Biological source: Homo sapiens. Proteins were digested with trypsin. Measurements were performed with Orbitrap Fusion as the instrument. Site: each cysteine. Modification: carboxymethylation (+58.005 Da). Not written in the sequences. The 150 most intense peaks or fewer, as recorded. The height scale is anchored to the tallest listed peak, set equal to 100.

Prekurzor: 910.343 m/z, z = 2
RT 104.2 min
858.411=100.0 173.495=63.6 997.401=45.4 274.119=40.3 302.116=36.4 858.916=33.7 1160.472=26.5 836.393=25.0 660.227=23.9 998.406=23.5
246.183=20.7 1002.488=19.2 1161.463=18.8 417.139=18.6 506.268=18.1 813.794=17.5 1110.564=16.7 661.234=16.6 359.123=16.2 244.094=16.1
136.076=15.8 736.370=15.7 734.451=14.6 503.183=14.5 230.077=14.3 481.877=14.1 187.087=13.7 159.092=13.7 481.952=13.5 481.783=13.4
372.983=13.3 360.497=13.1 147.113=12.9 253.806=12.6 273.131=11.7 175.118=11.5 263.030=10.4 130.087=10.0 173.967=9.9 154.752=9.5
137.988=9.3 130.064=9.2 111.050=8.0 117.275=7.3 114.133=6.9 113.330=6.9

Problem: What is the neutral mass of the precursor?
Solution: Mass (neutral) 1818.671 Da, computed as (m/z − 1.00728) × 2.

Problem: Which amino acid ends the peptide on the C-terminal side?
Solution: Residue: lysine (K).

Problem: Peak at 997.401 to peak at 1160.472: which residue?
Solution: A difference of 163.071 is observed; it matches tyrosine (Y), residue mass 163.063.

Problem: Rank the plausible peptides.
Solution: DWDNEYCSNECVVK
How sure: 99%

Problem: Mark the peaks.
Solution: 997.401 = y8 | 274.119 = a2 | 302.116 = b2 | 1160.472 = y9 | 836.393 = y7 | 660.227 = b5 | 998.406 = y8 isotope | 246.183 = y2 | 417.139 = b3 | 506.268 = y4 | 661.234 = b5 isotope | 359.123 = internal DNE | 136.076 = Imm-Y | 159.092 = Imm-W | 147.113 = y1 | 130.087 = y1-NH3

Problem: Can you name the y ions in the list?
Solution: y1, y2, y4, y7, y8 and y9.

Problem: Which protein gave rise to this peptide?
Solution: TOX high mobility group box family member 4 (TOX4, O94842), residues 586 to 599.